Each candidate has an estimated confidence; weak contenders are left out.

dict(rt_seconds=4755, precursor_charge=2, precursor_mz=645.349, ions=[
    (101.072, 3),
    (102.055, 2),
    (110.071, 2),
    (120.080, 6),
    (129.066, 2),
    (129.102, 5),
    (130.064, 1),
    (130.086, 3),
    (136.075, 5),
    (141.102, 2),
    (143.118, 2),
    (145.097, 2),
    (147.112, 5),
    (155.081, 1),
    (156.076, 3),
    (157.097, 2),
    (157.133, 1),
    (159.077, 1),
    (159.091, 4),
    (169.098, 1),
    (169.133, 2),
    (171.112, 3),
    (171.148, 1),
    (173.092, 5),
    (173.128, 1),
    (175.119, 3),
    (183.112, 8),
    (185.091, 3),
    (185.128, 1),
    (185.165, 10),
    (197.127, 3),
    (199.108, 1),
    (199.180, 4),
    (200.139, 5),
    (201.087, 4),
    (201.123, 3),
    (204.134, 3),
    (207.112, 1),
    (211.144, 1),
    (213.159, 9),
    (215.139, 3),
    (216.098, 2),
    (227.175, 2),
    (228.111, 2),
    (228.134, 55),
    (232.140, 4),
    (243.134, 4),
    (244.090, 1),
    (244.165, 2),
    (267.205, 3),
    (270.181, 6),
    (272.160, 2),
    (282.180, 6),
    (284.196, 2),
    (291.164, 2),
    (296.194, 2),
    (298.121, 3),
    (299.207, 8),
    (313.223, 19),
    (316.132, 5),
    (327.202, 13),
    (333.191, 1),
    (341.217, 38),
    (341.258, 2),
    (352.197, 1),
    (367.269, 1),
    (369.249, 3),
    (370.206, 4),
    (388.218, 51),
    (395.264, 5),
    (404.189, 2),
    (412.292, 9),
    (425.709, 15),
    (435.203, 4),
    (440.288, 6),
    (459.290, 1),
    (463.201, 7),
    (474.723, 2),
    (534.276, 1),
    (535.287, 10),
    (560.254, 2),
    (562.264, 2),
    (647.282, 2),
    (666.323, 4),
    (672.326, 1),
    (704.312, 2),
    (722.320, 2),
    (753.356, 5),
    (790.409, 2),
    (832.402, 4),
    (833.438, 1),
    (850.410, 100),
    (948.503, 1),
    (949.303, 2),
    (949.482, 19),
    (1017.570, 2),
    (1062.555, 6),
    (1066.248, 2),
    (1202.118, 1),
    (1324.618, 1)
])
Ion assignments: {"y8": 850.410, "b3": 228.134, "y4": 388.218, "b4": 341.217, "a4": 313.223, "y9": 949.482, "y8^2+": 425.709, "y5": 535.287, "int(VI-CO)": 185.165, "int(VI)": 213.159, "a5": 412.292, "int(PSMF)": 463.201, "y10": 1062.555, "imm. F": 120.080, "b5": 440.288, "int(GVI)": 270.181, "y1-H2O": 129.102, "y1": 147.112, "int(PSM)": 316.132, "y7": 753.356, "a3": 200.139, "y8-H2O": 832.402, "y6": 666.323, "y4-H2O": 370.206, "a2": 101.072, "int(PS)": 185.091, "y2": 204.134, "int(PSM-H2O)": 298.121, "y1-NH3": 130.086, "int(VP)": 197.127, "int(GVIV)": 369.249, "int(PSMFP)": 560.254, "b2": 129.066, "int(GV)": 157.097, "int(PSMFPS)": 647.282, "y3": 291.164, "int(VP-CO)": 169.133}
Assignment: AGVIVPSMFPSGK (99%)
Bonds covered: 11 of 12 | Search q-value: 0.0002 | Neutral mass: 1288.683 Da

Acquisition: The material is from Marchantia polymorpha. The sample: run type: fraction series; material: thallus with rhizoids; pooled conditions: Tak-1, Tak-2, Mpfer-1, Mpmri-1; extract: strong cation exchange fractionation; fraction: SCX fraction 5. Proteins were digested with trypsin. Peptides were fragmented with HCD and the spectra were recorded on Q Exactive Plus.